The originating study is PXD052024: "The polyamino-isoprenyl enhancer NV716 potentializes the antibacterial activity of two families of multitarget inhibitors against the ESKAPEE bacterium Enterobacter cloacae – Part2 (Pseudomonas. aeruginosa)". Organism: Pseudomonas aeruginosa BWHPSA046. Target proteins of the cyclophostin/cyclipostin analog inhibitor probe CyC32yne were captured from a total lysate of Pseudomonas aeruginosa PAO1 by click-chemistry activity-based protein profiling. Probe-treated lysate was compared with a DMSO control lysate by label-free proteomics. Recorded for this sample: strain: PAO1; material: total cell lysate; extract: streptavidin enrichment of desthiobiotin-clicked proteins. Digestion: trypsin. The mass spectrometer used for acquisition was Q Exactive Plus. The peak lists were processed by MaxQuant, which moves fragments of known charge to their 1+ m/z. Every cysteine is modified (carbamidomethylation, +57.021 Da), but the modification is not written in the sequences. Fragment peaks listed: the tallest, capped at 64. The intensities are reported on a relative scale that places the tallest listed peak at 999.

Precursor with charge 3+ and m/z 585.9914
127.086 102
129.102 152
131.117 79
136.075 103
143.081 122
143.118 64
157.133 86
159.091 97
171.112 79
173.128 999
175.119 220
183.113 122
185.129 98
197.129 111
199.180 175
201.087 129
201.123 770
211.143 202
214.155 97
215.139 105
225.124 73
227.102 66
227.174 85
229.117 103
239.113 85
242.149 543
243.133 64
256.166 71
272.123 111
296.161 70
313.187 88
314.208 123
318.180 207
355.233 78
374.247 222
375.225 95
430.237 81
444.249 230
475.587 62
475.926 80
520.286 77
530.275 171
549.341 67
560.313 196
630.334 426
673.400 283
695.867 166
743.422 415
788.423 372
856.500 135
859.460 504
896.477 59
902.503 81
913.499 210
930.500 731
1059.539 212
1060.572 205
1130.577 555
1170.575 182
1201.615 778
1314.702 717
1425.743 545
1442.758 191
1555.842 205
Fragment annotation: 175.119 is y1 +R; 374.247 is y3 +KA; 560.313 is y5 +AD; 673.400 is y6 +L; 788.423 is y7 +D; 859.460 is y8 +A; 430.237 is y8 2+; 930.500 is y9 +A; 1059.539 is y10 +E; 530.275 is y10 2+; 1130.577 is y11 +A; 1201.615 is y12 +A; 1314.702 is y13 +L; 1442.758 is y14 +Q; 1555.842 is y15 +L; 201.123 is b2 +SL; 314.208 is b3 +L; 1425.743 is y14-NH3; 183.113 is b2-H2O; 173.128 is a2; 143.081 is internal AA; 157.133 is internal LA-CO; 185.129 is internal LA; 199.180 is internal LL-CO; 201.087 is internal AE; 214.155 is internal LQ-CO; 227.174 is internal LL; 229.117 is internal DL; 242.149 is internal LQ; 256.166 is internal LAA; 272.123 is internal AAE; 313.187 is internal QLA; 355.233 is internal LLQ
Peptide candidates:
  SLLQLAAEAADLADKAR (confident)
Elemental formula: C75H130N22O26
Monoisotopic mass: 1754.9527 Da
Precursor error: -0.2 ppm
Cleavages seen: 13 of 16
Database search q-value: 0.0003
Species: Pseudomonas aeruginosa
Neutral mass: 1754.952 Da